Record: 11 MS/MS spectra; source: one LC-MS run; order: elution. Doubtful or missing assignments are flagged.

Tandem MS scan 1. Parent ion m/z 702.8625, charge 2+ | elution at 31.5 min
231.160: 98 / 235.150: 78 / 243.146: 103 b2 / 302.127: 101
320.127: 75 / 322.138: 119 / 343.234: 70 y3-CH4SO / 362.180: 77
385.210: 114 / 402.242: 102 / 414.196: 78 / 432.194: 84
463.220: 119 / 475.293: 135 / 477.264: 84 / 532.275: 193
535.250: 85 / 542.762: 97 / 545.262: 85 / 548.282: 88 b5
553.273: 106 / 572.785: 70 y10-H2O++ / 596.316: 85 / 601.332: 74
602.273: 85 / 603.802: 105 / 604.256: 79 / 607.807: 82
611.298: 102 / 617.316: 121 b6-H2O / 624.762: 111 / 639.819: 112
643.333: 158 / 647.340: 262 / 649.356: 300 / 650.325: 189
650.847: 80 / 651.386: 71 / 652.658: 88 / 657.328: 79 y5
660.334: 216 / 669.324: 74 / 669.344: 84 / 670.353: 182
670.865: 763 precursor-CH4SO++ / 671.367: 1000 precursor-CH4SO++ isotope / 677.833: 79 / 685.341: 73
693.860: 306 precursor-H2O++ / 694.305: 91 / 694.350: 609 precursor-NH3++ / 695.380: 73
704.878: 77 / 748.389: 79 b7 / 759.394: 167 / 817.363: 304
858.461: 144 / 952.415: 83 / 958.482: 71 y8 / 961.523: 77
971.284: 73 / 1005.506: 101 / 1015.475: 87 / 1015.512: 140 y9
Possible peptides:
  KNFGTSLYSM(+15.99)IK (prob. 90%)
Cleavages seen: 5 of 11

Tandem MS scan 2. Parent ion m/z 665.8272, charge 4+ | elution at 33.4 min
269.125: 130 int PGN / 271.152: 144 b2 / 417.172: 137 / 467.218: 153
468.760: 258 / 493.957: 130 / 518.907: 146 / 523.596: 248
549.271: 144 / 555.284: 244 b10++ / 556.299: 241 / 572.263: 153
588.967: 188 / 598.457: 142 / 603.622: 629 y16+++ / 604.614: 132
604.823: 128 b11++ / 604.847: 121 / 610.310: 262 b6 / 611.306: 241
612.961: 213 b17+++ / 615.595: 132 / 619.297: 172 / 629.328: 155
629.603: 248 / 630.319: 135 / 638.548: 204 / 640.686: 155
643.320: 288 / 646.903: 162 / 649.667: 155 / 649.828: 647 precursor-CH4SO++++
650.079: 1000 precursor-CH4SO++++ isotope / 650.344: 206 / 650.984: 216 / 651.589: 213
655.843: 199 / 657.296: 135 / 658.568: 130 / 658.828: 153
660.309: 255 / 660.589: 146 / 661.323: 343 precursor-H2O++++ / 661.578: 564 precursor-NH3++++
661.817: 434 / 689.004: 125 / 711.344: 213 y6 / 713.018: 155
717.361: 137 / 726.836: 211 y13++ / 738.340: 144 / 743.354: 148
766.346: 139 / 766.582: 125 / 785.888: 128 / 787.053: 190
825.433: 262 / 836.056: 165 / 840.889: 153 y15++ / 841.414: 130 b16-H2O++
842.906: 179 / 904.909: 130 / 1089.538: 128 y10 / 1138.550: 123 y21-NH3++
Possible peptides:
  NRPGNALEKEVESM(+15.99)GAHLNAYSTR (prob. 90%)
Cleavages seen: 9 of 23; Species: Bos taurus

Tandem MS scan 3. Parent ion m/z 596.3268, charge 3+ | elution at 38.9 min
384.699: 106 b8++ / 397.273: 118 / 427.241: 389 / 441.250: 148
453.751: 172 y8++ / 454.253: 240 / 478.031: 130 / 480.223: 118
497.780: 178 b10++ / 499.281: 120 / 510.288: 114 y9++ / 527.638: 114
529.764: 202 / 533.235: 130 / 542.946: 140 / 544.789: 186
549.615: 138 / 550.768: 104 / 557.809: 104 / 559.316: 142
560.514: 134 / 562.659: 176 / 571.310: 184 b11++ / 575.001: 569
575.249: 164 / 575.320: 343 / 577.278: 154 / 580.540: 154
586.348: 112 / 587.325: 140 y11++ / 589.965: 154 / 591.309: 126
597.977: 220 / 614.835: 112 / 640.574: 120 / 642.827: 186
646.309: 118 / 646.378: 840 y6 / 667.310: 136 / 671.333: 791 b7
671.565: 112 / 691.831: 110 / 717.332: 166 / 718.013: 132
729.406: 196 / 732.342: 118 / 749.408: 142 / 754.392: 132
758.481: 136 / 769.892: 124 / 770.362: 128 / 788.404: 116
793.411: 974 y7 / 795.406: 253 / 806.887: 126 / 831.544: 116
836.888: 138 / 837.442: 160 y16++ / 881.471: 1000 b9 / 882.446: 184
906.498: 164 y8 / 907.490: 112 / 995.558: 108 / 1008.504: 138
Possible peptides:
  LKGGEEGPILM(+15.99)AETVVK (prob. 90%)
Cleavages seen: 7 of 16; Species: Bos taurus

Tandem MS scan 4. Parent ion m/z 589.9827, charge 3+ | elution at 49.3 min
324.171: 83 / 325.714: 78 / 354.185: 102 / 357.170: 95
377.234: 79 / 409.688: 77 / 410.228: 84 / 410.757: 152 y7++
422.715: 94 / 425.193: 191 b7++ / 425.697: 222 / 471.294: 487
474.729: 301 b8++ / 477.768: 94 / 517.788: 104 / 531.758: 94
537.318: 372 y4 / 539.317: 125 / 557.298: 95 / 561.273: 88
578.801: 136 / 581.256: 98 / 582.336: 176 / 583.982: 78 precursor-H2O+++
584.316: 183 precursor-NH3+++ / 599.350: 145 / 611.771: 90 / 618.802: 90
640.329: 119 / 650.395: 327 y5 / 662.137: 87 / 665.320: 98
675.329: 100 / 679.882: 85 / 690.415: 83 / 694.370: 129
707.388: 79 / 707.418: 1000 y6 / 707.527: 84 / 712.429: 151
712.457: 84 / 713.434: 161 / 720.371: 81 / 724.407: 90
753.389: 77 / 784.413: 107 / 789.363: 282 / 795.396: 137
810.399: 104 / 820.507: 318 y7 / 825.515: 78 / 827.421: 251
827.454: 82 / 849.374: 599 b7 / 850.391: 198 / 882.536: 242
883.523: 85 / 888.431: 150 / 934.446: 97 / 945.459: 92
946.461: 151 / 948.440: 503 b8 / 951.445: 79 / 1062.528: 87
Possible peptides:
  YGREDLDVLGLSFRK (prob. 90%)
Cleavages seen: 5 of 14; Species: Bos taurus
Further peaks fit a co-eluting peptide: VHQYFNVGLIQPGAVK [z=3] - y5 471.294 | y6 599.350 | b5 675.329 | b8 945.459

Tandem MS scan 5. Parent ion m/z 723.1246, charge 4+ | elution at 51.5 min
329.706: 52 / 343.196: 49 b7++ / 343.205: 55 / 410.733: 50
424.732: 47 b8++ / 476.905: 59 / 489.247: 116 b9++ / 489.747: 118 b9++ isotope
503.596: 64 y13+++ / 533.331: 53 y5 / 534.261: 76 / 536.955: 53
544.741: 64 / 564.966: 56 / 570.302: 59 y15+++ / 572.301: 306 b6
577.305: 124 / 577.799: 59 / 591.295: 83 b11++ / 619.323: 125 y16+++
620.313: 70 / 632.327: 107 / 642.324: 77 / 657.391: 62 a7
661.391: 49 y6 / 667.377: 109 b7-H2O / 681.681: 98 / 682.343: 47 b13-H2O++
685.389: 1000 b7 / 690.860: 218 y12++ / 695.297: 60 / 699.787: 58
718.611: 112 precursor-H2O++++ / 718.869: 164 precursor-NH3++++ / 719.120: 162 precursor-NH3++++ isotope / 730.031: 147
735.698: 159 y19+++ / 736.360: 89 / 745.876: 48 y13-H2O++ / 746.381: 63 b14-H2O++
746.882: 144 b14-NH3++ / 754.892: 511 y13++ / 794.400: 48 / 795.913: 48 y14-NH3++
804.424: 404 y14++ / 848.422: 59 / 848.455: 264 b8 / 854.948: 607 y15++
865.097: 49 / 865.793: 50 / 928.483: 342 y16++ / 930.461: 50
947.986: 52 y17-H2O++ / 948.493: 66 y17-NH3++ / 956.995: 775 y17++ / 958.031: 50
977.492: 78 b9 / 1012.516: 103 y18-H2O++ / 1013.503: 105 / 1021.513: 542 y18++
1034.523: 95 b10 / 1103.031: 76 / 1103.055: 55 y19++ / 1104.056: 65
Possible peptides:
  GDKVTALYEGFTVQNEANKYQLSVSK (prob. 90%)
Cleavages seen: 11 of 25; Species: Bos taurus

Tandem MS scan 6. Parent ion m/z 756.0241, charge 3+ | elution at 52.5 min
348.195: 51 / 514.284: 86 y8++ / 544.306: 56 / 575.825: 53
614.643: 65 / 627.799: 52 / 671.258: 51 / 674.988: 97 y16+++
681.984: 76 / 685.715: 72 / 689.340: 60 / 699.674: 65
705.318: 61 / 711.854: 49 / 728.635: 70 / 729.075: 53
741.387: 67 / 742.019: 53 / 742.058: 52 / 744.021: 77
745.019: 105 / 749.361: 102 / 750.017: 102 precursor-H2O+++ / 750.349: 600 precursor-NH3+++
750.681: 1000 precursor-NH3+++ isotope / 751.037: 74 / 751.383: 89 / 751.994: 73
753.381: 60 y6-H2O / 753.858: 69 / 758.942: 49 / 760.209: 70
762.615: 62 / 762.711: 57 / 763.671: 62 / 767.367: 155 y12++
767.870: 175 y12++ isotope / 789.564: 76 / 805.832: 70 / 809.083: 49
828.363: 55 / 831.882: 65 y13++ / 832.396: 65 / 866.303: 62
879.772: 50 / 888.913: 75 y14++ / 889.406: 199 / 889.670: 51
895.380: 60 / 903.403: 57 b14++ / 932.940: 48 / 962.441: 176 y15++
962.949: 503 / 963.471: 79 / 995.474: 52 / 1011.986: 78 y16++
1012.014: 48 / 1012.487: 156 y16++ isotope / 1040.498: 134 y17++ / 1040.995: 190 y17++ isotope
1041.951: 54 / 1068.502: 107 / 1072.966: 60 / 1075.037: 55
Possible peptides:
  WGVFNEYNNDQKFYLSNK (prob. 90%)
Cleavages seen: 8 of 17; Species: Bos taurus

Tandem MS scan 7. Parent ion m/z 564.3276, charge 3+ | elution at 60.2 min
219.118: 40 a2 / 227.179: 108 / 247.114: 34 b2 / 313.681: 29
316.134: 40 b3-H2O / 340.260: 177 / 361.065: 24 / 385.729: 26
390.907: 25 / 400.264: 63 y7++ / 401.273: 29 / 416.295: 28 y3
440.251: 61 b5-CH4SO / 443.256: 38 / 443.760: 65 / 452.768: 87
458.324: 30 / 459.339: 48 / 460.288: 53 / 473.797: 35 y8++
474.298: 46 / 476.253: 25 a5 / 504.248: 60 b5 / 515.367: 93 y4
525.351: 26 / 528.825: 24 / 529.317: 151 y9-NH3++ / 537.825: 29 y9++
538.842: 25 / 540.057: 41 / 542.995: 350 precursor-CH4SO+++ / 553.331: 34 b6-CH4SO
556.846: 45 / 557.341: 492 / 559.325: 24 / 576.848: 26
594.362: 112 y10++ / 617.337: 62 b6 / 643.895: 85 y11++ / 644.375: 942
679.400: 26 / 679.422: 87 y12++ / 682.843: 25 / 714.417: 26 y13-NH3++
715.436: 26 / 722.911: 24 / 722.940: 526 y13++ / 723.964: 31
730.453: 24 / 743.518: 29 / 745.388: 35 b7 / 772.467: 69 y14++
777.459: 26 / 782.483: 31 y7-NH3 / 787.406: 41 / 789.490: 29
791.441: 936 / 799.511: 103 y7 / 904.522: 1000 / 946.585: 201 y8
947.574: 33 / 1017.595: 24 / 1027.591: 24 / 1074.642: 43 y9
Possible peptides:
  M(+15.99)VSAVLQFGNIVLKR (prob. 99%)
Cleavages seen: 10 of 14; Species: Bos taurus

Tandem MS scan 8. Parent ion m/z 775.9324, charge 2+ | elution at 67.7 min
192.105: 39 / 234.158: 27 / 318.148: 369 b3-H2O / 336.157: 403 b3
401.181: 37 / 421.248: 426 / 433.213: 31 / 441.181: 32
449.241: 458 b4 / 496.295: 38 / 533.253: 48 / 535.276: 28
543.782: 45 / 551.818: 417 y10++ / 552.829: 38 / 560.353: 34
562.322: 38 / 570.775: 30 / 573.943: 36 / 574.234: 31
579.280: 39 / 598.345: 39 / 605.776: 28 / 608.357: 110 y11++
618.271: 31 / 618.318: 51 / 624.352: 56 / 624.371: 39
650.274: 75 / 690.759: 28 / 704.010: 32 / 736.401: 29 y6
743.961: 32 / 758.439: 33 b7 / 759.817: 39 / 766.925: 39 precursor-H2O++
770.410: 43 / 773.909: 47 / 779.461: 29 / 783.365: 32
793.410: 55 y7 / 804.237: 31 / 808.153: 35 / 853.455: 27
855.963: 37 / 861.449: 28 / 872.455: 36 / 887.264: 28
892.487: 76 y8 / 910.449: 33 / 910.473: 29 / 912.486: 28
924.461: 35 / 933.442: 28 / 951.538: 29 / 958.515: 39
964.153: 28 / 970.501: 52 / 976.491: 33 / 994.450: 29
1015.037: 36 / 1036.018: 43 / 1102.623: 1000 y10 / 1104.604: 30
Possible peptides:
  YTAIPIVGQVFQSK (prob. 90%)
Cleavages seen: 5 of 13

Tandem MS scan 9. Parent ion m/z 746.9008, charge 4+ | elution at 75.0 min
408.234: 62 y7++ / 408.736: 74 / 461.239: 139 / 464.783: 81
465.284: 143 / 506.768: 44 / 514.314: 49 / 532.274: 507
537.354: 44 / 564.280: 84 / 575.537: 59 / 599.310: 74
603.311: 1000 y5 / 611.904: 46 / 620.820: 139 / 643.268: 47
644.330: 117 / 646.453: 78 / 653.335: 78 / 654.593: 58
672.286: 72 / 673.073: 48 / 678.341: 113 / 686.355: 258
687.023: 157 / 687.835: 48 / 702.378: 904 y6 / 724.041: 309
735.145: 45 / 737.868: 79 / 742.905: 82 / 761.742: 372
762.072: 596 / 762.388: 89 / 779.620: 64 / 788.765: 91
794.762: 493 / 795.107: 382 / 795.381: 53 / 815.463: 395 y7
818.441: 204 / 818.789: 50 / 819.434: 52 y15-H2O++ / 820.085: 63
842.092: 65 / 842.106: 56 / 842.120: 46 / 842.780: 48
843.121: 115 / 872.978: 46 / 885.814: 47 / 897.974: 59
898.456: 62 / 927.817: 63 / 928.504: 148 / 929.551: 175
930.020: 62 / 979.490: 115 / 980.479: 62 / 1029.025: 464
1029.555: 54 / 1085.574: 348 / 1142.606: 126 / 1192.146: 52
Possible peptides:
  M(+15.99)TYYLVKTVDVLPTGVEPFIVEGRNK (prob. 60%)
  other (prob. 40%)

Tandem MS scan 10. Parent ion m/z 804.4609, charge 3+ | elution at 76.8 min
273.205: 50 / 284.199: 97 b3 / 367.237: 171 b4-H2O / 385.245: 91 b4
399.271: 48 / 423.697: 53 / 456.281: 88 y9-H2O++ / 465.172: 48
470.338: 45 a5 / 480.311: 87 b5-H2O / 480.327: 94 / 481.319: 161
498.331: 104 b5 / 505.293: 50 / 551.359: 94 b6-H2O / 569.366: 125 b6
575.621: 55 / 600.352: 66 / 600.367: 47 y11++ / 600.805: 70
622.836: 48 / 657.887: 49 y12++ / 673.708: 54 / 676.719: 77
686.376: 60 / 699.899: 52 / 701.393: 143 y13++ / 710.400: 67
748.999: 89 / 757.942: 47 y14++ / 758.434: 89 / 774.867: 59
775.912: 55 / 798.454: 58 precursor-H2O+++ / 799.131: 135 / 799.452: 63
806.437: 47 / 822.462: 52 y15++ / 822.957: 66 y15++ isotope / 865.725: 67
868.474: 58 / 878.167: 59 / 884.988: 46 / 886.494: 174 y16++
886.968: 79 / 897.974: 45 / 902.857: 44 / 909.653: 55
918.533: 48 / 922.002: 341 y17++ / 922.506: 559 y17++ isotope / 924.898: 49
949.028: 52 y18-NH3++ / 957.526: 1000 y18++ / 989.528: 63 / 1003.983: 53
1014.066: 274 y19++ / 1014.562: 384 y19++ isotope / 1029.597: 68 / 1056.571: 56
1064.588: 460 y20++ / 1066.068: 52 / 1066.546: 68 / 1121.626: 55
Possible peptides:
  GLITIAAQELSDNRVITLSLAGR (prob. 90%)
Cleavages seen: 10 of 22; Species: Bos taurus

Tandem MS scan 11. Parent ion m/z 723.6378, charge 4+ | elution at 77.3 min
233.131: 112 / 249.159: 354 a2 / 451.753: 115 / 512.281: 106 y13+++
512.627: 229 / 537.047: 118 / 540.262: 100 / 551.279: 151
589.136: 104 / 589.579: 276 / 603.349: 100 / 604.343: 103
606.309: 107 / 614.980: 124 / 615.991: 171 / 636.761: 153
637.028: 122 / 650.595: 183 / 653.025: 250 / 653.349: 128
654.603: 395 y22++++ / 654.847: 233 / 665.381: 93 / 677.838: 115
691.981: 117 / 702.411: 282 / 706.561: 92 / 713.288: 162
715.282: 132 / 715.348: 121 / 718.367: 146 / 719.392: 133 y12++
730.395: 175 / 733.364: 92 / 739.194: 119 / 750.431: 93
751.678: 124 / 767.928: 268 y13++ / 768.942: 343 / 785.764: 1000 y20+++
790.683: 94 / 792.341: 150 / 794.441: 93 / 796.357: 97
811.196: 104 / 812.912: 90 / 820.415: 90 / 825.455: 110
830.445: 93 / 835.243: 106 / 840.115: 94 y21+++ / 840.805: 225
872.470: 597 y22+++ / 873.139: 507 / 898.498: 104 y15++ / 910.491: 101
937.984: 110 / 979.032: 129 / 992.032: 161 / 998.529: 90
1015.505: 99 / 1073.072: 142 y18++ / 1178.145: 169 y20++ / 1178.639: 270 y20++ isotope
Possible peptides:
  YIPYPLYSVFNPSDHDLVLIRLEK (prob. 90%)
Cleavages seen: 7 of 23; Species: Bos taurus

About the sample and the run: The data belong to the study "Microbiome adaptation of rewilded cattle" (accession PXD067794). Origin (species): Bos taurus. The study examines the gut microbiome of a herd of rewilded cattle foraging on forest plants, grasses and seaweeds, using metagenomics, metaproteomics and plant DNA sequencing. Faecal samples from one collection period were analysed by metaproteomics to see which forages are digested and how microbial functions look. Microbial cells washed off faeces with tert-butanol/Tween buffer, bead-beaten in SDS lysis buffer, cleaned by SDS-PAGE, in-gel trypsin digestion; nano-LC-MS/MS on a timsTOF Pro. Sample details: material: feces; setting: rewilded free-ranging herd, forest and coastal foraging; extract: microbial cell protein, in-gel tryptic digest. Proteolysis: trypsin. The data come from timsTOF Pro.